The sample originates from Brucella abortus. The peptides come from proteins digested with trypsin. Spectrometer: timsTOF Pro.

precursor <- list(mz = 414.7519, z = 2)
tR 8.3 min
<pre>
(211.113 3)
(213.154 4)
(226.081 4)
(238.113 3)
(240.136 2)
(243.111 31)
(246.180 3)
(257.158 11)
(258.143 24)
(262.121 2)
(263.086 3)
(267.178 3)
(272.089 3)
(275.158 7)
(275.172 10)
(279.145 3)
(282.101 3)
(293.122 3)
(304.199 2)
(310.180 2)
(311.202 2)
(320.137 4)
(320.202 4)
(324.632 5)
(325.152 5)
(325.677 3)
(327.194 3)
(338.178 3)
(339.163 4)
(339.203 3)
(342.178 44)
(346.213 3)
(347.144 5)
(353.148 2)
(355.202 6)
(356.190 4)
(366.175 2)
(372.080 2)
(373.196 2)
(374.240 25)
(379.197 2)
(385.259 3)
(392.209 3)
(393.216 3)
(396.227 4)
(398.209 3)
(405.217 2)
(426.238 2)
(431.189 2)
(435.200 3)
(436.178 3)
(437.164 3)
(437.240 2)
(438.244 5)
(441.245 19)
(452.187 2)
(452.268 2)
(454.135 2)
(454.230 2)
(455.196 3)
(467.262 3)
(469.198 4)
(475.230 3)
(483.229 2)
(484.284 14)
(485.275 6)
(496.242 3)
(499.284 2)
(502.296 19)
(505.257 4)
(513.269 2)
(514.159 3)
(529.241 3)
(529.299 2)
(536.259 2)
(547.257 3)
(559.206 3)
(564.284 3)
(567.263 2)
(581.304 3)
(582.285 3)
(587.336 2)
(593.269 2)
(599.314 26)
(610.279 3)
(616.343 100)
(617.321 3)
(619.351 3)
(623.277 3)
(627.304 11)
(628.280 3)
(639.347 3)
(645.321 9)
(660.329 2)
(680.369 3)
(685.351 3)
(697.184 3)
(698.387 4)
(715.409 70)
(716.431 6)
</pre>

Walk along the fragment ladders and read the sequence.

A neutral mass of 827.489 Da follows from the precursor at m/z 414.7519 with charge 2+.

y ladder, read from the C-terminal end, beginning with water plus a proton (19.018):
y2 275.172: +256.154 = tentatively K + Q, order unknown
y3 374.240: +99.068 = V
y4 502.296: +128.056 = Q
y5 616.343: +114.047 = N
y6 715.409: +99.066 = V
Spacing between the final y ion and MH+: 113.09 = L/I

These steps get as far as LVNQV<gap 256.154>, leaving the gaps open. I and L are not distinguished.

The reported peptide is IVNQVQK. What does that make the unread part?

QK weighs 256.154, for the gap of 256.154.
The whole peptide comes to 827.487 Da, against 827.489 measured.

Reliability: very high
Ions assigned: 243.111 (int(NQ)), 258.143 (y2-NH3), 275.172 (y2), 310.180 (b3-NH3), 342.178 (int(VNQ)), 356.190 (int(QVQ)), 374.240 (y3), 441.245 (int(VNQV)), 484.284 (y4-H2O), 485.275 (y4-NH3), 502.296 (y4), 599.314 (y5-NH3), 616.343 (y5), 698.387 (y6-NH3), 715.409 (y6)